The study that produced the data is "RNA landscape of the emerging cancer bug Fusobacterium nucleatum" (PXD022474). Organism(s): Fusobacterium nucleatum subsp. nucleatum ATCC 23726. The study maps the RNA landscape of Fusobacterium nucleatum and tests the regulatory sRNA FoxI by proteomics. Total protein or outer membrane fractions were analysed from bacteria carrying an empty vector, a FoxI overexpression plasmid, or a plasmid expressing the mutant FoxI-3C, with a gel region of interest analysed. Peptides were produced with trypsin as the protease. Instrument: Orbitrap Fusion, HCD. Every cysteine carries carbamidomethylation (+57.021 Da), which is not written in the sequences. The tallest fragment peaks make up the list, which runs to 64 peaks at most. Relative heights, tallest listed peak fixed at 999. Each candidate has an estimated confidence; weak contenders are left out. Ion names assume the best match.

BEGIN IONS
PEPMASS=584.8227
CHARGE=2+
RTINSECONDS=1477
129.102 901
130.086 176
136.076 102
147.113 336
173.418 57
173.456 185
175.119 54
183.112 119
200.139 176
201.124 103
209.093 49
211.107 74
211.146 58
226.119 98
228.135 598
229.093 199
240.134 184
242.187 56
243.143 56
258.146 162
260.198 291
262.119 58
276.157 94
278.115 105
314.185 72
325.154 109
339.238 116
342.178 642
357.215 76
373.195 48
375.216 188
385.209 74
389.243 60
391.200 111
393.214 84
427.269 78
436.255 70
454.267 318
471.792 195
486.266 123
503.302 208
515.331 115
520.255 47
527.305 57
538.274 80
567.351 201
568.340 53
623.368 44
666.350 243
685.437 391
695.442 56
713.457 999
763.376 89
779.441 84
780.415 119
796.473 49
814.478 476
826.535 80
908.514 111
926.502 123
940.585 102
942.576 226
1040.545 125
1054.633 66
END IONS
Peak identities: 147.11 [y1 +K] | 276.16 [y2 +E] | 389.24 [y3 +I] | 779.44 [y6 +IYN] | 926.50 [y7 +F] | 1040.55 [y8 +N] | 243.14 [b2 +KN] | 503.30 [b4 +FI] | 666.35 [b5 +Y] | 780.42 [b6 +N] | 129.10 [y1-H2O] | 130.09 [y1-NH3] | 258.15 [y2-H2O] | 226.12 [b2-NH3] | 486.27 [b4-NH3] | 763.38 [b6-NH3] | 391.20 [internal IYN] | 136.08 [Imm-Y]
Putative peptide: KNFIYNIEK, 99%
Mods: none
Chemical formula: C55H85N13O15
Backbone bonds with an ion: 8 of 8
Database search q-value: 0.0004
Precursor neutral mass: 1167.631 Da
Probably co-isolated: INNIPLKDLK [z=2] - 228.14 [b2] | 260.20 [y2] | 342.18 [b3] | 713.46 [y6] | 940.59 [y8] | 1054.63 [y9]